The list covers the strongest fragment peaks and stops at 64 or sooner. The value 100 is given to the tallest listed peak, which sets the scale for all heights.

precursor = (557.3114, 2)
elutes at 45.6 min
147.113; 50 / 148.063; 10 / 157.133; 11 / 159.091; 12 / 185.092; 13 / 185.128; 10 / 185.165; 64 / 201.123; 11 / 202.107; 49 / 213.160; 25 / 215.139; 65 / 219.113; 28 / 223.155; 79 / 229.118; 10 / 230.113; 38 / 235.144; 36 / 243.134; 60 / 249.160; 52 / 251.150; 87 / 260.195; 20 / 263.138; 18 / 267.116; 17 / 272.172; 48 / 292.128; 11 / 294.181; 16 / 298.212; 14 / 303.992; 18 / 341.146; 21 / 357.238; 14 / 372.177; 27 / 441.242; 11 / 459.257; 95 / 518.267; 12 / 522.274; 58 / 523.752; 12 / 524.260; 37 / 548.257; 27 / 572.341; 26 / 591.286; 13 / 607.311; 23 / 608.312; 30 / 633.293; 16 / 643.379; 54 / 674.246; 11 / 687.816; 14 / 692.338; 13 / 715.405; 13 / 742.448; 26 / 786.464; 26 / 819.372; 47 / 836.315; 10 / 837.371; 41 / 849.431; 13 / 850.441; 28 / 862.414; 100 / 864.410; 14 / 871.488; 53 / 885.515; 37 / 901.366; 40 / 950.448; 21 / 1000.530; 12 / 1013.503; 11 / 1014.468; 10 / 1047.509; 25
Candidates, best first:
- LEEVALPSQK 0.99
PTMs: none | Molecular formula: C49H84N12O17 | Mass error: +0.5 ppm | Explained intensity: 25% | Bonds covered: 7 of 9 | Protein's organism: Bos taurus | Neutral mass: 1112.608 Da | Order taken from the database: P7-Q9
What each peak is: y_1 147.113; a_2 215.139; b_2 243.134; b_3 372.177; y_4-H2O 441.242; y_4 459.257; y_5 572.341; y_6 643.379; y_7 742.448; y_8 871.488; y_9 1000.530

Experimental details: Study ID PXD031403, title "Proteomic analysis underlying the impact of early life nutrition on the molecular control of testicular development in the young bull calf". The analysed material came from Bos taurus. Sample details: material: testes parenchyma. Proteolysis was carried out with trypsin. The spectra come from Q Exactive, and fragmentation was by HCD.